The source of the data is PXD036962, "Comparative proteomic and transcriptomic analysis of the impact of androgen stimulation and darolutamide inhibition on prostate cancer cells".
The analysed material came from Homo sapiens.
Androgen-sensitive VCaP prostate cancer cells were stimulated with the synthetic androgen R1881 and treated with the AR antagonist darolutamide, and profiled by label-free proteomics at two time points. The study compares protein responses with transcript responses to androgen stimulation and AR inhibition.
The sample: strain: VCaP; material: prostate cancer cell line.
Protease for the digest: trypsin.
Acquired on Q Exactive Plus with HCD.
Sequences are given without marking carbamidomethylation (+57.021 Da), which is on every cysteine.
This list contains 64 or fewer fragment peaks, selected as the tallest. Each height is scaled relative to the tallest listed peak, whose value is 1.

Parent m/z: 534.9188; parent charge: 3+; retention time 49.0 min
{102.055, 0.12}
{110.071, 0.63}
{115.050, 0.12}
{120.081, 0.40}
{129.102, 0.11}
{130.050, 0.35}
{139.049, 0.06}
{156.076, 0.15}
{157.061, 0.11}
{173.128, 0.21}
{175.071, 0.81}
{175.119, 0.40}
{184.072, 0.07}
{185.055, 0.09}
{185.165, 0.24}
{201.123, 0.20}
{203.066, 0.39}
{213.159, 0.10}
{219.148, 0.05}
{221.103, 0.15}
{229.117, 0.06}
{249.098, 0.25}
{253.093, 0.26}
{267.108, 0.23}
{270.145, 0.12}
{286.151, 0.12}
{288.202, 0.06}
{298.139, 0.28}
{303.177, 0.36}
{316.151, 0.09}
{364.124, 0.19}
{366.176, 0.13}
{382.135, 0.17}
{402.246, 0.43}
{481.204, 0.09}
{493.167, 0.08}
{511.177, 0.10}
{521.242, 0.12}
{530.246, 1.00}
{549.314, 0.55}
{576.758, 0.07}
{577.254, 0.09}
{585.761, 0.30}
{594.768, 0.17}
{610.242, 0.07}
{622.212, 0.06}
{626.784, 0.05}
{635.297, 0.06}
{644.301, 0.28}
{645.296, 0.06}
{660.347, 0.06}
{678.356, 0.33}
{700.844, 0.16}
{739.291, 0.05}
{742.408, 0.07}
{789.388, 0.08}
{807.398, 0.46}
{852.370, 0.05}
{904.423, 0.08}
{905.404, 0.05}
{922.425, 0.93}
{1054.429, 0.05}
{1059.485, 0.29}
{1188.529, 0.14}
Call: DSLVEHDEEFVQR
ID confidence: confident
Formula: C68H103N19O26 | Bond coverage: 11 of 12 | From protein: Protein prune homolog 2 (PRUNE2, Q8WUY3) | Protein positions: 561-573 | Precursor neutral mass: 1601.735 Da | Order not shown by the fragments: D1-S2
Annotation:
ion	m/z
imm. E	102.055
imm. H	110.071
imm. F	120.081
int(SL-CO)	173.128
a2	175.071
y1	175.119
b2-H2O	185.055
int(LV-CO)	185.165
int(SL)	201.123
b2	203.066
int(LV)	213.159
int(VE)	229.117
int(EH-H2O)	249.098
int(HD)	253.093
int(EH)	267.108
y2-NH3	286.151
b3-H2O	298.139
y2	303.177
b3	316.151
int(EHD-H2O)	364.124
int(VEH)	366.176
int(EHD)	382.135
y3	402.246
int(VEHD)	481.204
int(EHDE)	511.177
y8-H2O++	521.242
y8++	530.246
y4	549.314
y9-H2O++	585.761
y9++	594.768
y10-H2O++	635.297
y10++	644.301
y5-H2O	660.347
y5	678.356
y11++	700.844
y6-H2O	789.388
y6	807.398
y7-H2O	904.423
y7-NH3	905.404
y7	922.425
b9	1054.429
y8	1059.485
y9	1188.529